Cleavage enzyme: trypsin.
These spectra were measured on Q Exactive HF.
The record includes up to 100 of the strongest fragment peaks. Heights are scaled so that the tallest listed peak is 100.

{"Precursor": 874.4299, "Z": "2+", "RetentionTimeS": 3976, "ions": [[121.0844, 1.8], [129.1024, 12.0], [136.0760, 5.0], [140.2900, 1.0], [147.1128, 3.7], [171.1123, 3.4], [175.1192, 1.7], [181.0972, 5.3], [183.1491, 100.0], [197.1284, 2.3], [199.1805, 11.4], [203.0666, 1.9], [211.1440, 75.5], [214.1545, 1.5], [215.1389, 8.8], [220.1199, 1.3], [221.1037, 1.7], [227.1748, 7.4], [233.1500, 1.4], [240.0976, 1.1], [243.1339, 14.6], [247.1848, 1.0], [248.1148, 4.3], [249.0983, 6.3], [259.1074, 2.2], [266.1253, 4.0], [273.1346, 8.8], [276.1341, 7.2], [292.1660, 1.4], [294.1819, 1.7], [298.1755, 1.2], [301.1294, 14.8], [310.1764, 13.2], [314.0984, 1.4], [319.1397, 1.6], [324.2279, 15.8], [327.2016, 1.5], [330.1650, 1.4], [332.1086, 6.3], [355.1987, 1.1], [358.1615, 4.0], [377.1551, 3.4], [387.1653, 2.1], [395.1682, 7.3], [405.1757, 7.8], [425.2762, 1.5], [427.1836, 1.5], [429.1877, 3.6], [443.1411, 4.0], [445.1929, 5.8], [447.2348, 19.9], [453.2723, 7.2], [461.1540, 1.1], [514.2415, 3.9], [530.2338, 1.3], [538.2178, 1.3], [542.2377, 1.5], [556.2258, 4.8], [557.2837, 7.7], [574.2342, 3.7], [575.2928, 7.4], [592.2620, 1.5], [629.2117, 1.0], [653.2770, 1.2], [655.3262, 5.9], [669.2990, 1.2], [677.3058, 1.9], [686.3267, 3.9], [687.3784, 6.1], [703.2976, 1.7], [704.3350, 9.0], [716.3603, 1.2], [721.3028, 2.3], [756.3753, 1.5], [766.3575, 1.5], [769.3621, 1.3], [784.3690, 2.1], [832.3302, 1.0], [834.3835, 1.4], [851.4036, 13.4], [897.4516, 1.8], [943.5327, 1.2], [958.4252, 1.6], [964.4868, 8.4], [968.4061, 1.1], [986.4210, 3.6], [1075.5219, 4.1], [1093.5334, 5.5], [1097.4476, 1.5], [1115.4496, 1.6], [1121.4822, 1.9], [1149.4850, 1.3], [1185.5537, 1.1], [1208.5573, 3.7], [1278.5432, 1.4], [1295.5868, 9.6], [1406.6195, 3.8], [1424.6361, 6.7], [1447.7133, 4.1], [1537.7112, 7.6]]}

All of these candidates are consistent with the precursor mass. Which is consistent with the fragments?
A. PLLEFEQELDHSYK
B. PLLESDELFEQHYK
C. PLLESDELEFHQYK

B, PLLESDELFEQHYK. Matched b and y ions stand at 9 for A, 19 for B and 17 for C.

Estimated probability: 0.99
Fragment assignments: 147.1128 (y1+) | 310.1764 (y2+) | 447.2348 (y3+) | 575.2928 (y4+) | 704.3350 (y5+) | 851.4036 (y6+) | 964.4868 (y7+) | 1093.5334 (y8+) | 1208.5573 (y9+) | 1295.5868 (y10+) | 1424.6361 (y11+) | 1537.7112 (y12+) | 769.3621 (y12++) | 211.1440 (b2+) | 324.2279 (b3+) | 453.2723 (b4+) | 655.3262 (b6+) | 784.3690 (b7+) | 897.4516 (b8+) | 129.1024 (y1-H2O+) | 292.1660 (y2-H2O+) | 557.2837 (y4-H2O+) | 686.3267 (y5-H2O+) | 834.3835 (y6-NH3+) | 1075.5219 (y8-H2O+) | 1406.6195 (y11-H2O+) | 766.3575 (b7-H2O+) | 183.1491 (a2+) | 425.2762 (a4+) | 756.3753 (a7+) | 199.1805 (int LL-CO) | 203.0666 (int SD) | 215.1389 (int LE-CO) | 227.1748 (int LL) | 243.1339 (int LE) | 266.1253 (int QH) | 273.1346 (int HY-CO) | 301.1294 (int HY) | 314.0984 (int ESD-H2O) | 330.1650 (int LES) | 332.1086 (int ESD) | 358.1615 (int DEL) | 377.1551 (int EQH-H2O) | 387.1653 (int FEQ-H2O) | 395.1682 (int EQH) | 405.1757 (int FEQ) | 429.1877 (int QHY) | 445.1929 (int LESD) | 461.1540 (int ESDE) | 542.2377 (int FEQH) | 136.0760 (Y immonium)